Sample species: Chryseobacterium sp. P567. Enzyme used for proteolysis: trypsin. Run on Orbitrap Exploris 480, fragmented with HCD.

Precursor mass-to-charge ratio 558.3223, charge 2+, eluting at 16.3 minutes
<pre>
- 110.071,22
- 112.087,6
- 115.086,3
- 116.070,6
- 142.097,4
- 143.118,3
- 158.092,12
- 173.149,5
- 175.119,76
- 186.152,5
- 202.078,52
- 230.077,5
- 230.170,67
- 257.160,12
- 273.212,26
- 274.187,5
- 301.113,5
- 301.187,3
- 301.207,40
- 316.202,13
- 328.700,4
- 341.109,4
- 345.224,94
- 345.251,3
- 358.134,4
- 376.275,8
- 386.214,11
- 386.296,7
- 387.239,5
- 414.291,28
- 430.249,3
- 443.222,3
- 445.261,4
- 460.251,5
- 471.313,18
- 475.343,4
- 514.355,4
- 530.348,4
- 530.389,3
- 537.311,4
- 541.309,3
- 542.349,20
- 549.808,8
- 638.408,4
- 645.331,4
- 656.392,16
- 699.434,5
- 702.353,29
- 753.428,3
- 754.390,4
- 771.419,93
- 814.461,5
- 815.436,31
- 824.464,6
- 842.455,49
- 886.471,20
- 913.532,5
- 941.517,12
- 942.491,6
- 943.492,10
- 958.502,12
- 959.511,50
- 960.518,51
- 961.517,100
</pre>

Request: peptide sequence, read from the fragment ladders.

The precursor is at m/z 558.3223, its charge is 2+, and its neutral mass is 1114.630 Da.

y ions in order from the C-terminus, measured from water plus a proton (19.018):
y1 175.119: +156.101 = R
y2 274.187: +99.068 = V
y3 345.224: +71.037 = A
y4 460.251: +115.027 = D
y6 645.331: +185.080 = maybe A + N, or G + Q; order not shown
y7 702.353: +57.022 = G
y8 815.436: +113.083 = L/I
From: last y ion; to: whole peptide (MH+); difference: 300.20 = A with the terminal +229.16

The b ladder begins at 1.007 (a proton) and is read from the N-terminus:
b1 301.207: +300.200 = A with the terminal +229.16
b2 414.291: +113.084 = L/I
b3 471.313: +57.022 = G
b4 542.349: +71.036 = A
b5 656.392: +114.043 = N
b6 771.419: +115.027 = D
b7 842.455: +71.036 = A
b8 941.517: +99.062 = V
Going from the last b ion to the whole peptide (MH+ minus water): 156.11 = R

Result: [+229.1629]-AIGANDAVR, 1114.630 Da (calculated). Caveat: nothing in these steps tells L from I.

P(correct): 0.99
Fragment matches: 112.087 is Imm-R-NH3, 158.092 is y1-NH3, 175.119 is y1, 230.077 is internal ND, 230.170 is tag ion, 257.160 is y2-NH3, 273.212 is a1, 274.187 is y2, 301.113 is internal AND, 301.207 is b1, 345.224 is y3, 358.134 is internal GAND, 386.296 is a2, 414.291 is b2, 443.222 is y4-NH3, 460.251 is y4, 471.313 is b3, 514.355 is a4, 542.349 is b4, 549.808 is precursor-NH3 2+, 645.331 is y6, 656.392 is b5, 702.353 is y7, 754.390 is b6-NH3, 771.419 is b6, 814.461 is a7, 815.436 is y8, 842.455 is b7, 913.532 is a8, 941.517 is b8